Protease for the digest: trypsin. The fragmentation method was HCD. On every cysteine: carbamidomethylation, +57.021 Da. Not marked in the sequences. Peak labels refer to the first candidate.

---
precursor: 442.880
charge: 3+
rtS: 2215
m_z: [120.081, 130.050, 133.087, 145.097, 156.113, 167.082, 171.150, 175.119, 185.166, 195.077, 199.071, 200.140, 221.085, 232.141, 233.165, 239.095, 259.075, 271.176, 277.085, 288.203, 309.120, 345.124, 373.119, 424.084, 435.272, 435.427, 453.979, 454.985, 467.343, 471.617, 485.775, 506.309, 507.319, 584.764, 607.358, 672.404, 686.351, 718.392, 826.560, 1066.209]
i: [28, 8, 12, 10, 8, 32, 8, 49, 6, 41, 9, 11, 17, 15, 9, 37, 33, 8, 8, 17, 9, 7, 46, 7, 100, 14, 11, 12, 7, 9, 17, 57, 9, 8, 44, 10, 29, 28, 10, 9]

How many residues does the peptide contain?
It has 11 residues.

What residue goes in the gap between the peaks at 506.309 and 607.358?
Subtraction gives 101.049, which matches the residue mass of threonine (T) (101.048).

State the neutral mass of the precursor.
With 1.00728 as the proton mass, (m/z − 1.00728) × 3 = 1325.618 Da.

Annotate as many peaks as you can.
immonium F = 120.081, y1 = 175.119, b2-H2O = 259.075, y2-NH3 = 271.176, b2 = 277.085, y2 = 288.203, b3-H2O = 373.119, y3 = 435.272, y4 = 506.309, y5 = 607.358, y6-H2O = 718.392

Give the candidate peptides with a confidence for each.
EM[+15.9949]NLSETAFIR - 90%

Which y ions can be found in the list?
y1, y2, y3, y4 and y5.

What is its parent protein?
Phenazine biosynthesis-like domain-containing protein (PBLD, P30039), residues 41 to 51.

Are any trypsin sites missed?
Zero.

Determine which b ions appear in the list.
b2.